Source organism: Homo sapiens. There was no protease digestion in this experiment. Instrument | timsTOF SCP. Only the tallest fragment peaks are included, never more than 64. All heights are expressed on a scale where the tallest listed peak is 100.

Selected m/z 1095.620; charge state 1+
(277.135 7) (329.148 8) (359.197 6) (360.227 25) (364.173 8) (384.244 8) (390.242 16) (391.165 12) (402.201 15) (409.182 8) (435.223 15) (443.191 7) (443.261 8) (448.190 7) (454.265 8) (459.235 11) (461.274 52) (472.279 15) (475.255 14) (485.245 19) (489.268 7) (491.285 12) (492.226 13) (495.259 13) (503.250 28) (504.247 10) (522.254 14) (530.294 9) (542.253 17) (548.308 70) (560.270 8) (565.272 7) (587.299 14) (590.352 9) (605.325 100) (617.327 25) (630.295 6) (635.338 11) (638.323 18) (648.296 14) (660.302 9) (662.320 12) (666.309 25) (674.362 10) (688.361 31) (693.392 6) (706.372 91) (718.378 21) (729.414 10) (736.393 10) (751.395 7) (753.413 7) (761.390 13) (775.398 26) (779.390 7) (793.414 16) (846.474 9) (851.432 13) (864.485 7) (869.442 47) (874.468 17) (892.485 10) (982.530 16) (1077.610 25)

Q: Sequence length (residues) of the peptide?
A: 11 residues in total.

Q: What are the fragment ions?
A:
360.227  y4+
461.274  y5+ +T
605.325  y7+ +GS
706.372  y8+ +T
869.442  y9+ +Y
982.530  y10+ +L
390.242  b3+ +ILY
491.285  b4+ +T
548.308  b5+ +G
635.338  b6+ +S
736.393  b7+ +T
793.414  b8+ +G
892.485  b9+ +V
443.261  y5-H2O+
688.361  y8-H2O+
851.432  y9-H2O+
530.294  b5-H2O+
617.327  b6-H2O+
718.378  b7-H2O+
775.398  b8-H2O+
874.468  b9-H2O+
864.485  a9+
1077.610  precursor-H2O+
435.223  LYTG internal

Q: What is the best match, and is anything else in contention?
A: ILYTGSTGVGK (confident, 99%)

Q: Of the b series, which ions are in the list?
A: b3, b4, b5, b6, b7, b8 and b9.

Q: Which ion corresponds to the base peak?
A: m/z: 605.325 | Ion: y7+ | Description: the last 7 residues (GSTGVGK), charge 1+

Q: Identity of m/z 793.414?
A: The ion observed at m/z 793.414 is b8+. It represents the first 8 residues (ILYTGSTG), charge 1+.

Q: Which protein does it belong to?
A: Aldehyde dehydrogenase, dimeric NADP-preferring (ALDH3A1, P30838), residues 184 to 194.